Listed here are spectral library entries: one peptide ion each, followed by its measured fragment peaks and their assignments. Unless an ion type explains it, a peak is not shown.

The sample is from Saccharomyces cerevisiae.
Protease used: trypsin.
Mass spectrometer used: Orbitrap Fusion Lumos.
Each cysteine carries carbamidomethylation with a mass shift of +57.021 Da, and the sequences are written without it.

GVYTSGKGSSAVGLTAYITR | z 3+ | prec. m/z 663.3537
157.10 4 b2
175.12 7 y1
215.14 4 int(LT)
228.13 3 int(AVG)
237.12 4 int(YT-CO)
254.15 5 int(GLT-H2O)
259.14 3 y2-NH3
265.12 5 int(YT)
272.16 5 int(GLT)
276.17 8 y2
320.16 5 b3
389.25 13 y3
410.24 3 y7-H2O 2+
421.21 6 b4
438.75 7 y8-H2O 2+
489.24 6 b11-H2O 2+
498.24 7 b11 2+
552.31 54 y4
623.35 59 y5
657.68 4 prec-NH3 3+
674.35 8 b15-H2O 2+
676.33 5 b7-NH3
683.35 7 b15 2+
724.40 95 y6
740.91 5 y15 2+
784.43 8 y16 2+
825.94 4 y17-H2O 2+
826.45 5 y17-H2O 2+ isotope
834.95 13 y17 2+
837.41 3 b9
837.48 19 y7
876.49 12 y8-H2O
894.50 100 y8
906.43 5 b10-H2O
907.48 6 b19 2+
916.48 16 y18 2+
924.44 6 b10
977.47 9 b11-H2O
993.57 14 y9
995.48 40 b11
1094.55 12 b12
1133.56 4 b13-H2O
1151.57 29 b13
1264.65 3 b14
1295.70 8 y13
Match confidence: firm

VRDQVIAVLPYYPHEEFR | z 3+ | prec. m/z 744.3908
175.12 5 y1
233.13 11 int(PY-CO)
235.12 3 int(PH)
261.12 12 int(PY)
322.19 8 y2
356.21 4 b6 2+
359.17 8 y5 2+
391.73 17 b7 2+
407.70 20 y6 2+
424.19 7 int(PYY)
441.26 16 b8 2+
489.23 8 y7 2+
497.81 9 b9 2+
580.27 6 y4
598.33 9 b5
619.29 34 y9 2+
675.83 5 y10 2+
676.33 5 y10 2+ isotope
711.41 6 b6
717.33 6 y5
782.45 41 b7
814.38 64 y6
853.53 11 a8
881.52 67 b8
966.61 14 a9
977.45 23 y7
994.60 52 b9
1140.51 16 y8
1237.56 100 y9
1254.72 12 b11
1350.65 9 y10
1389.79 3 a12
1417.78 8 b12
Match confidence: firm

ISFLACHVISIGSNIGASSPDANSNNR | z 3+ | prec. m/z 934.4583
173.13 11 a2
175.12 11 y1
201.12 11 b2
329.18 17 int(IGAS)
330.18 12 b3-H2O
444.20 25 y8 2+
461.28 8 b4
490.24 13 y4
604.28 8 y5
675.32 59 y6
790.34 27 y7
801.41 13 a7
829.40 18 b7
887.40 100 y8
900.48 8 a8
928.47 28 b8
974.43 24 y9
1041.55 53 b9
1061.46 40 y10
1110.58 29 b10-H2O
1128.59 19 b10
1132.50 23 y11
1189.52 94 y12
1223.66 31 b11-H2O
1367.71 9 b13-H2O
1499.76 12 b14
1612.85 9 b15
Match confidence: firm

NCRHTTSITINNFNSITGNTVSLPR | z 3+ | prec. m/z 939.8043
175.12 7 y1
272.17 30 y2
376.16 9 int(NNF)
385.26 9 y3
472.29 21 y4
485.73 7 b8 2+
571.36 5 y5
649.81 15 b11 2+
672.40 13 y6
786.45 8 y7
837.39 12 b14 2+
843.47 58 y8
871.90 23 b15-H2O 2+
880.91 9 b15 2+
926.51 8 y9-H2O
928.44 12 b16-H2O 2+
933.80 20 prec-H2O 3+
944.52 100 y9
1057.60 30 y10
1071.49 5 b9
1144.63 39 y11
1241.65 10 y12-NH3
1258.67 47 y12
1405.74 16 y13
1519.78 13 y14
1633.83 16 y15
Match confidence: firm